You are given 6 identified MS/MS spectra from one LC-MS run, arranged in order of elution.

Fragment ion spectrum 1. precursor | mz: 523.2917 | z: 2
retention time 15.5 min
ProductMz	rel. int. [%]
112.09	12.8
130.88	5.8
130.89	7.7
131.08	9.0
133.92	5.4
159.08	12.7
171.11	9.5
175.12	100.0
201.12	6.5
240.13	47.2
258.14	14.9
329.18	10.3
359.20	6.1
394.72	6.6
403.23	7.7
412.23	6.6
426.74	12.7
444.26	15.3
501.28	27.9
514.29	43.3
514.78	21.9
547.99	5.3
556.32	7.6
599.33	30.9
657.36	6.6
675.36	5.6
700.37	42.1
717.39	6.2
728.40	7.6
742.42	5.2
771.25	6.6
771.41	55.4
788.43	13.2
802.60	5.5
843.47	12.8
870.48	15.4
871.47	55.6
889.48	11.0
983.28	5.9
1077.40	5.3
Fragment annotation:
175.12 → y1
871.47 → b9
771.41 → y7-17
240.13 → b3-18
514.29 → precursor-18^2+
700.37 → y6-17
599.33 → y5-17
514.78 → precursor-17^2+
870.48 → y8-17
444.26 → y8^2+
258.14 → b3
788.43 → y7
843.47 → a9
112.09 → Imm-R-17
159.08 → b2
329.18 → b4
171.11 → int(VA)
131.08 → a2
403.23 → y3
412.23 → b5-18
394.72 → y7^2+
201.12 → int(TV)
717.39 → y6
359.20 → y6^2+
742.42 → b8
Peptide call: GTVATGRVER (99%)
Chemical formula: C42H76N16O15
From protein: Elongation factor Tu (tuf, A0ABN3ZL50)
Position in protein: 226-235
Organism: Bacillus atrophaeus
Neutral mass: 1044.569 Da

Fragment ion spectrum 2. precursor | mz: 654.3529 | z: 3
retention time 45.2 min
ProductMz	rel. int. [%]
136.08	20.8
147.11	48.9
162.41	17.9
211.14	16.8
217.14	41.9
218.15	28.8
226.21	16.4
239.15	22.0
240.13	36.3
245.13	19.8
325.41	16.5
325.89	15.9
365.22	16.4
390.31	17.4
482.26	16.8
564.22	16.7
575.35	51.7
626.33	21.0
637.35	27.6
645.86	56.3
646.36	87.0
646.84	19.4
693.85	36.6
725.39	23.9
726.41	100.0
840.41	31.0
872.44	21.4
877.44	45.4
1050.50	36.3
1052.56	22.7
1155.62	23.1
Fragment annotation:
726.41 → y13^2+
575.35 → y5
147.11 → y1
217.14 → a2
693.85 → b12^2+
218.15 → y2
1155.62 → y10
872.44 → b15^2+
245.13 → b2
365.22 → y3
Peptide call: MLQHPAKPDRPDPLFAK (90%)
Chemical formula: C89H141N25O23S
From protein: Manganese-containing catalase (BATR1942_20945, A0ABN3ZG85)
Position in protein: 7-23
Organism: Bacillus atrophaeus
Neutral mass: 1960.037 Da

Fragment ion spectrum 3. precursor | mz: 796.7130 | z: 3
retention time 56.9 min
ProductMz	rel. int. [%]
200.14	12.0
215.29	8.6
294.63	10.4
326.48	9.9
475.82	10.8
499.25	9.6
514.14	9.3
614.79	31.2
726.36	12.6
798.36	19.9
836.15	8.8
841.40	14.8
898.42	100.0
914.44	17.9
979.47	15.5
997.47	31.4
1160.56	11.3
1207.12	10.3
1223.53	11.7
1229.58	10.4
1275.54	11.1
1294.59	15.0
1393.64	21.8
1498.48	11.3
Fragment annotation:
898.42 → y8
997.47 → y9
614.79 → b13^2+
914.44 → b9
979.47 → y9-18
841.40 → y7
726.36 → y6
200.14 → int(KA)
1160.56 → y10
499.25 → y9^2+
Peptide call: GEKAKEAEAAGADYVGDSDYITK (90%)
Chemical formula: C102H158N26O40
From protein: Large ribosomal subunit protein uL1 (rplA, A0ABM5M3P5)
Position in protein: 81-103
Organism: Bacillus atrophaeus
Neutral mass: 2387.117 Da

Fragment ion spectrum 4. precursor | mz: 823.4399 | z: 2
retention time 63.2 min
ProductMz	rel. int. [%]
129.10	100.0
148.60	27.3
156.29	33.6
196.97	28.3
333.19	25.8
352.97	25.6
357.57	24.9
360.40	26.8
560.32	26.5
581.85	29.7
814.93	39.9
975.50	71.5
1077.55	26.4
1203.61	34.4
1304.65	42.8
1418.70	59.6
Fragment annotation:
975.50 → y9
1418.70 → y13
1304.65 → y12
814.93 → precursor-17^2+
1203.61 → y11
333.19 → y3
Peptide call: KVNTEVNMAVNLGTR (90%)
Chemical formula: C68H120N22O23S
From protein: non-reducing end alpha-L-arabinofuranosidase (BATR1942_12120, A0ABN3ZCB6)
Position in protein: 116-130
Organism: Bacillus atrophaeus
Neutral mass: 1644.865 Da

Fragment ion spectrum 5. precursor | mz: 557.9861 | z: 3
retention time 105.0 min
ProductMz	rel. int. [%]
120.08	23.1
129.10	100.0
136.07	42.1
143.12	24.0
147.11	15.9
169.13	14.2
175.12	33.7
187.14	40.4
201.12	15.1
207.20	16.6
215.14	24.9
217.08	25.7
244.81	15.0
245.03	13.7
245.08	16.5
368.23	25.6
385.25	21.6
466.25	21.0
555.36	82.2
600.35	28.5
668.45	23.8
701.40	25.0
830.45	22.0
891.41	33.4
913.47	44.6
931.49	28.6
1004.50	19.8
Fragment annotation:
555.36 → y5
175.12 → y1
891.41 → b9
368.23 → y3-17
668.45 → y6
120.08 → Imm-F
385.25 → y3
1004.50 → b10
Peptide call: AGVKFADSDLIGLPIR (90%)
Chemical formula: C76H126N20O22
From protein: Proline--tRNA ligase (proS, A0ABN3Z888)
Position in protein: 512-527
Organism: Bacillus atrophaeus
Neutral mass: 1670.936 Da

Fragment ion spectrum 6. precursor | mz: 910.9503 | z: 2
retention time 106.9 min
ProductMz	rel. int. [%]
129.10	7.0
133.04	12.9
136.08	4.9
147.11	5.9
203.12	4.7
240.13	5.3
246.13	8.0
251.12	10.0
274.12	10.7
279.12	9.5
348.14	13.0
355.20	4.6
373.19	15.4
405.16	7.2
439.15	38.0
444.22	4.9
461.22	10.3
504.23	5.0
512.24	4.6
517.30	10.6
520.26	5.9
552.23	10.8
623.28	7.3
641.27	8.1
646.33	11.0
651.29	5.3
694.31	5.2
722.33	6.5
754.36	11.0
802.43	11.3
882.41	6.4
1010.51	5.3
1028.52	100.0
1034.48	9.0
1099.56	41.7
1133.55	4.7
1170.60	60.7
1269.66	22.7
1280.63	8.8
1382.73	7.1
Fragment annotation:
1028.52 → y9
1170.60 → y11
1099.56 → y10
439.15 → b3
1269.66 → y12
373.19 → int(C[+57.0215]LV)
133.04 → Imm-C(cam)
802.43 → y7
646.33 → y5
552.23 → b4
274.12 → int(C[+57.0215]L)
517.30 → y4
251.12 → a2
279.12 → b2
641.27 → int(PEGVEE)
246.13 → int(C[+57.0215]L-28)
405.16 → int(MC[+57.0215]L)
1382.73 → y13
129.10 → y1-18
722.33 → b6
147.11 → y1
240.13 → int(AAP)
1010.51 → y9-18
651.29 → b5
504.23 → int(MC[+57.0215]LV)
444.22 → int(C[+57.0215]LVA)
512.24 → int(PEGVE)
Peptide call: FMC[+57.0215]LVAAPEGVEELQK (99%)
Chemical formula: C80H129N19O25S2
From protein: Uracil phosphoribosyltransferase (upp, A0ABM5M1W8)
Position in protein: 157-172
Organism: Bacillus atrophaeus
Neutral mass: 1819.886 Da

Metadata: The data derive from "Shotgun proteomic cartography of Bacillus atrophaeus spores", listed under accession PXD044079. The sample is from Bacillus atrophaeus ATCC 9372. Sample details: strain: ATCC 9372; material: spores; extract: SDS-PAGE single band, trypsin digest. The proteins underwent trypsin digestion. Spectra from Q Exactive HF.